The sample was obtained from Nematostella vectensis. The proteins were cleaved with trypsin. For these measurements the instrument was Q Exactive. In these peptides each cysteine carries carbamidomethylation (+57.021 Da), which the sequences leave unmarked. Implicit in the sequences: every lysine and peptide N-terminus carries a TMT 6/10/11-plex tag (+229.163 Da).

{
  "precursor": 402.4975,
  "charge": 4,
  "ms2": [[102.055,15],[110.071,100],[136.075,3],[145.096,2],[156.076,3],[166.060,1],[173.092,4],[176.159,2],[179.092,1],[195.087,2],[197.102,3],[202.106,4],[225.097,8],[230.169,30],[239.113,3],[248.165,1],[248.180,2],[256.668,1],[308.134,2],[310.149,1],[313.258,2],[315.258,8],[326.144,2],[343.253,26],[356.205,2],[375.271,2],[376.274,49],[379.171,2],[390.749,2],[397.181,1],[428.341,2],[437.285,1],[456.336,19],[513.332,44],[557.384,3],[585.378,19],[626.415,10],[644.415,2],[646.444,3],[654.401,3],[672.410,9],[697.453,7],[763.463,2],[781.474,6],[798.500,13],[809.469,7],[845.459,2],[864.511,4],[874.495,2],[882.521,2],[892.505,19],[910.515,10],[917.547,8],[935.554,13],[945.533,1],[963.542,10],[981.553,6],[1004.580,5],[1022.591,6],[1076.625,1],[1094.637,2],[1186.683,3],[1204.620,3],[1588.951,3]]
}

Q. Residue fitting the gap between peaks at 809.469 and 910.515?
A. The residue matching the gap of 101.046 is threonine (T), residue mass 101.048.

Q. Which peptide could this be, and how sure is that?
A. ILESHTALHK (near certain)

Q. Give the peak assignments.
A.
immonium E	102.055
immonium H	110.071
int TA-CO	145.096
int TA	173.092
int SH-CO	197.102
int SH	225.097
intact tag	230.169
int HT	239.113
int SHT-H2O	308.134
int HTA	310.149
a1	315.258
int SHT	326.144
b1	343.253
y1	376.274
y5-H2O++	390.749
int SHTA	397.181
a2	428.341
b2	456.336
y2	513.332
a3	557.384
b3	585.378
y3	626.415
a4	644.415
b4-H2O	654.401
b4	672.410
y4	697.453
y5-NH3	781.474
y5	798.500
b5	809.469
a6	882.521
b6-H2O	892.505
b6	910.515
y6-H2O	917.547
y6	935.554
b7-H2O	963.542
b7	981.553
y7-H2O	1004.580
y7	1022.591
b8-H2O	1076.625
b8	1094.637